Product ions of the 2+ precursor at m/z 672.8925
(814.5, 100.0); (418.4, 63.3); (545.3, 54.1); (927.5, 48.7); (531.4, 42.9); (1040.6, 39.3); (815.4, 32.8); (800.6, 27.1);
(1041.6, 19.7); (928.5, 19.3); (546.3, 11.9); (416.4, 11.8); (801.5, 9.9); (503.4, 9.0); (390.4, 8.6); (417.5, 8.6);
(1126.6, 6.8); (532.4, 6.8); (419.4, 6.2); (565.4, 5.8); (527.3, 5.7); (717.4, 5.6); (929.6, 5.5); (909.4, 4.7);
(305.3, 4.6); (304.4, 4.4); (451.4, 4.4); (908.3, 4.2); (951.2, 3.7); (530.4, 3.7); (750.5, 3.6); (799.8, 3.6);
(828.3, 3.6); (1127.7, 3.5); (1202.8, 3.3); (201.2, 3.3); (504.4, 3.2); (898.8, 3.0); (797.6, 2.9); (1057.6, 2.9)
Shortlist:
1. [+304.2054]-LLPGDEGALR, probability 99%
Mass error: -0.8 ppm; Explained intensity: 78%; Bonds covered: 6 of 9; Protein match: Ectopic P-granules 5 autophagy tethering factor (Epg5, A0A0G2JZ84); Order not shown by the fragments: G4-D5, G7-A8, L9-R10
Annotation: 416.4 is y(4) | 545.3 is y(5) | 717.4 is y(7) | 814.5 is y(8) | 927.5 is y(9) | 418.4 is b(1) | 531.4 is b(2) | 800.6 is b(5) | 929.6 is b(6) | 1057.6 is b(8) | 527.3 is y(5)-18 | 797.6 is y(8)-17 | 390.4 is a(1) | 503.4 is a(2) | 419.4 is b(1) isotope | 532.4 is b(2) isotope | 546.3 is y(5) isotope | 801.5 is b(5) isotope | 815.4 is y(8) isotope | 928.5 is y(9) isotope

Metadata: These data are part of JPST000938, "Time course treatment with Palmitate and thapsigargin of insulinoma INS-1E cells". Material from Rattus rattus was analysed. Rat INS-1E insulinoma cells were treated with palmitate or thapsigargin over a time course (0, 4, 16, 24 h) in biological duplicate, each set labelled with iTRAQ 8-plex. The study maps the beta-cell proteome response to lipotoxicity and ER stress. The sample: material: INS-1E insulinoma cells; strain: INS-1E. Protein cleavage by trypsin. Run on LTQ Orbitrap Velos, fragmented with CID. Fragments were measured at unit resolution, so match them within 0.5 m/z.